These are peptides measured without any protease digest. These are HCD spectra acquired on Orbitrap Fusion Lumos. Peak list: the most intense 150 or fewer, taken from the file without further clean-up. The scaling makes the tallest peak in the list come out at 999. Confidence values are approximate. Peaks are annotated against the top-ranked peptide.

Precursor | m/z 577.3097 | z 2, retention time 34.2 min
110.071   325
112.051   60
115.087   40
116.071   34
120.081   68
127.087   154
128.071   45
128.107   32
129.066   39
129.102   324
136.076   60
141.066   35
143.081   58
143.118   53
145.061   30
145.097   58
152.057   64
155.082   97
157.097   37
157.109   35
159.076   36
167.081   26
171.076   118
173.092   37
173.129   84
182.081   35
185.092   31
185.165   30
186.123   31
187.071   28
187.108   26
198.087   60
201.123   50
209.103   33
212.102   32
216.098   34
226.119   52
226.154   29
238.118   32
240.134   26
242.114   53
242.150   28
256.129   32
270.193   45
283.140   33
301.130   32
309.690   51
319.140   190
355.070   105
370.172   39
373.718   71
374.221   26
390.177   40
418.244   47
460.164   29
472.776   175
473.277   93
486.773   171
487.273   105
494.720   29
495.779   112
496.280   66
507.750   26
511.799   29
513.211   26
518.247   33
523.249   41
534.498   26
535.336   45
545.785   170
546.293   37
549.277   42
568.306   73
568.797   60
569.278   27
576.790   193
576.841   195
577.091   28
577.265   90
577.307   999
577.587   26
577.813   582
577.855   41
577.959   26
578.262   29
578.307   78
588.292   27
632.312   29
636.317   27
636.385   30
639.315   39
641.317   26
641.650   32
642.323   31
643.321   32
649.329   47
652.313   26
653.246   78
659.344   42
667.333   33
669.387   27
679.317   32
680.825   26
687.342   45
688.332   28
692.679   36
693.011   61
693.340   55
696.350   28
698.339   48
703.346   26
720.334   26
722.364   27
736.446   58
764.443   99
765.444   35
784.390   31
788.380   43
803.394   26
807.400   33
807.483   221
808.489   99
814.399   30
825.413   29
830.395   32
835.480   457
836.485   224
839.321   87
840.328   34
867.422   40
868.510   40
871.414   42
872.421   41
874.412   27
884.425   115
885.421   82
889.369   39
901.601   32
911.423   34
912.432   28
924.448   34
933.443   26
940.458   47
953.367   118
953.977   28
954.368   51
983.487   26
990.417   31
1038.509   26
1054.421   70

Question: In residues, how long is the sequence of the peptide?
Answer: 10 residues in total.

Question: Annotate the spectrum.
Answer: 110.071 [imm H] | 136.076 [imm Y] | 182.081 [y1] | 270.193 [b2] | 301.130 [y2-18] | 309.690 [b6-18^2] | 319.140 [y2] | 373.718 [b7-18^2] | 374.221 [b7-18^2 iso1] | 390.177 [y3] | 418.244 [b8^2] | 486.773 [b9^2] | 487.273 [b9^2 iso1] | 535.336 [b5] | 568.306 [precursor-18^2] | 568.797 [precursor-17^2] | 577.307 [precursor^2] | 577.813 [precursor^2 iso1] | 636.385 [b6] | 736.446 [a7] | 764.443 [b7] | 765.444 [b7 iso1] | 807.483 [a8] | 808.489 [a8 iso1] | 835.480 [b8] | 836.485 [b8 iso1] | 884.425 [y8] | 885.421 [y8 iso1]

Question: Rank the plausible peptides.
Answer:
* RLPPATQAHY 99%

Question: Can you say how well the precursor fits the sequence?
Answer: The error is +0.7 ppm relative to the theoretical m/z of 577.3093.

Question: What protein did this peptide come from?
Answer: Retinol dehydrogenase 5 (RDH5, Q92781), residues 228 to 237.

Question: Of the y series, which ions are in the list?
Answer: y1, y2, y3 and y8.

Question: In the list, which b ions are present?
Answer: b2, b5, b6, b7, b8 and b9.